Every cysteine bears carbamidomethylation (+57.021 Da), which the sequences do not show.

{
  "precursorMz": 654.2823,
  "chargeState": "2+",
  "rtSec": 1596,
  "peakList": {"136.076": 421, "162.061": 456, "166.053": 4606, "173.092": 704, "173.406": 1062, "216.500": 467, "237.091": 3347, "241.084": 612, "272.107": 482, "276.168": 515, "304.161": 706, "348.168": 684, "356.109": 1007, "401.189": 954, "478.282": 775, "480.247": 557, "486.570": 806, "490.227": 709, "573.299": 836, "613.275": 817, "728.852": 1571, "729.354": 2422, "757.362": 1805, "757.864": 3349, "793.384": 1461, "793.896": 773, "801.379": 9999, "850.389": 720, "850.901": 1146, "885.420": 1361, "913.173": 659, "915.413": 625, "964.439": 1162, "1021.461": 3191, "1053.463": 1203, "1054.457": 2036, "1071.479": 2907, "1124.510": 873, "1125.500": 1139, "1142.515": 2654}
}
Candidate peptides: {"QVHLYEDGEAM(+15.99)": 0.85}
Modified residues: oxidation on M11 | Mass error: +0.1 ppm | Bonds covered: 4 of 10 | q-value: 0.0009 | Protein match: Aspartyl/glutamyl-tRNA(Asn/Gln) amidotransferase subunit B (gatB, A0A0D8FYL8) | Observed mass: 1306.550 Da | Peptide ends: one end was not made by the enzyme
Annotation:
166.053  y1
237.091  y2
478.282  b4
885.420  b7
1071.479  b9
1142.515  b10
173.092  y2-64
348.168  b3-17
1053.463  b9-18
1054.457  b9-17
1124.510  b10-18
1125.500  b10-17
136.076  immonium Y

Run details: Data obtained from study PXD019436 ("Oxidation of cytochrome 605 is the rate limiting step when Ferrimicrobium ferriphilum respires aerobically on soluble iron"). Source species: Ferrimicrobium acidiphilum DSM 19497. Sample details: strain: DSM 19497; material: cells. The digesting enzyme was trypsin. The measurements used Orbitrap Fusion as the mass spectrometer and HCD for fragmentation.